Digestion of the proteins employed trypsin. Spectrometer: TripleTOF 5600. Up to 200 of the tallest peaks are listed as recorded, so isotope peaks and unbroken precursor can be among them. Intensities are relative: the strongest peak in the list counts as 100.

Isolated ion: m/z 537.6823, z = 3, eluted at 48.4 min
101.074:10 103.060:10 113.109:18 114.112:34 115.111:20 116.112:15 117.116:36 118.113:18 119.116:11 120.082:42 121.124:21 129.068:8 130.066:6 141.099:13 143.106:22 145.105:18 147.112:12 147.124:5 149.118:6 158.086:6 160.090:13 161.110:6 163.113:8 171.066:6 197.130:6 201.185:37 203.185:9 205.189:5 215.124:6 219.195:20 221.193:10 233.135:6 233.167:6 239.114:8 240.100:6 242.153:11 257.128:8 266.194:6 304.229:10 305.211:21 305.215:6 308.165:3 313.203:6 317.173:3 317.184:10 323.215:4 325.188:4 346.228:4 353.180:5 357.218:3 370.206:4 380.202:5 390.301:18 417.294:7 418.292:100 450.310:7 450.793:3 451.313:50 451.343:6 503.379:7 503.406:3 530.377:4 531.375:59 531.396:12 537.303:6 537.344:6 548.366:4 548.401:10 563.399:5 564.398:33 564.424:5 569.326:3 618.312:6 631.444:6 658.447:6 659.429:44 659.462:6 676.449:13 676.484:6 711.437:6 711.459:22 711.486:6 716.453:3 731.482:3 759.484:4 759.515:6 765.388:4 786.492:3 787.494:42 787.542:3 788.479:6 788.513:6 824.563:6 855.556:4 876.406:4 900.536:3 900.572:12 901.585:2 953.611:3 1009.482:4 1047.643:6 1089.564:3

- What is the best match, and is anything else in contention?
  (+304.21)-LLQQLFLK(+304.21)
Confidence: 99%

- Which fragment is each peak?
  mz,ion
451.313,y1
564.398,y2
711.459,y3
418.292,b1
531.375,b2
659.429,b3
787.494,b4
900.572,b5
1047.643,b6
390.301,a1
503.379,a2
631.444,a3
370.206,int LQQ
305.211,tag ion
113.109,tag reporter
114.112,tag reporter
115.111,tag reporter
116.112,tag reporter
117.116,tag reporter
118.113,tag reporter
119.116,tag reporter

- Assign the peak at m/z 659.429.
  For m/z 659.429, the assignment is b3: the first 3 residues (LLQ), charge 1+.